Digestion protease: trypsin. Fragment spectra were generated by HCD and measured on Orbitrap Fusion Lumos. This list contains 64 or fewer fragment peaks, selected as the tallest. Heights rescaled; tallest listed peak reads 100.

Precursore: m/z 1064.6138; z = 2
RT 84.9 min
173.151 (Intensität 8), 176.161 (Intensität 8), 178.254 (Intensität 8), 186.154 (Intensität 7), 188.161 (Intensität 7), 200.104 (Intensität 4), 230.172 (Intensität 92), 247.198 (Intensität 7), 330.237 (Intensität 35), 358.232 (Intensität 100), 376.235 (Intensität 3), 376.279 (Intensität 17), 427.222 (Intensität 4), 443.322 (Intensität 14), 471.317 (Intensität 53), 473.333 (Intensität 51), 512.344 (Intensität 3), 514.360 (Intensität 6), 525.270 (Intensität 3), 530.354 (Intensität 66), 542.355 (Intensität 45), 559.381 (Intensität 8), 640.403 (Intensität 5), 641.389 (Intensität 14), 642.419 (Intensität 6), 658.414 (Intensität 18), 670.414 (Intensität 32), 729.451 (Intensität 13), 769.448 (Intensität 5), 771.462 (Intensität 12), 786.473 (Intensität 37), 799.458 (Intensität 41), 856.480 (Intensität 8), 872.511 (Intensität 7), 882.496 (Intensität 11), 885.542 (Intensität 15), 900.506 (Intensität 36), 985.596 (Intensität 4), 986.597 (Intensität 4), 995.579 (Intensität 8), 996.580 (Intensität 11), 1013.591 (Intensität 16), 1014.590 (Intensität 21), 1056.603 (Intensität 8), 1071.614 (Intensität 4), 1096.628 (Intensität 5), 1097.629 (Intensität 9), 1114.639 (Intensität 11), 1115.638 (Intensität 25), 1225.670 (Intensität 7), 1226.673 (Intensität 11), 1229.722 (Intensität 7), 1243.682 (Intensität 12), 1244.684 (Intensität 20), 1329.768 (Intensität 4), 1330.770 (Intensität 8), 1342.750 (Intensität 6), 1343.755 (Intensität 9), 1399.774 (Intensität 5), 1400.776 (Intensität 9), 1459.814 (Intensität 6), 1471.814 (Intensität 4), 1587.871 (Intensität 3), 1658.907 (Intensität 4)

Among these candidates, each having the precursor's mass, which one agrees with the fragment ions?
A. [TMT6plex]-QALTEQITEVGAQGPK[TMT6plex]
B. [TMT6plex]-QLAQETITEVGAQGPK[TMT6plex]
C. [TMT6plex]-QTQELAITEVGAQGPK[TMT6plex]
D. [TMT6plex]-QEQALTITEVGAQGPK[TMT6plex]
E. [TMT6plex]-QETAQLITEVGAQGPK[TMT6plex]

(B)

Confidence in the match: 0.99
Marked peaks:
200.104  internal-AQ
230.172  cleaved tag
330.237  a1
358.232  b1
376.279  y1
443.322  a2
471.317  b2
473.333  y2
512.344  y3-H2O
514.360  a3
530.354  y3
542.355  b3
640.403  y4-H2O
641.389  y4-NH3
642.419  a4
658.414  y4
670.414  b4
729.451  y5
769.448  y6-NH3
771.462  a5
786.473  y6
799.458  b5
872.511  a6
882.496  b6-H2O
885.542  y7
900.506  b6
985.596  a7
986.597  a7 M+1
995.579  b7-H2O
996.580  y8-H2O
1013.591  b7
1014.590  y8
1096.628  b8-H2O
1097.629  y9-H2O
1114.639  b8
1115.638  y9
1225.670  b9-H2O
1243.682  b9
1329.768  y11
1342.750  b10
1343.755  b10 M+1
1399.774  b11
1400.776  b11 M+1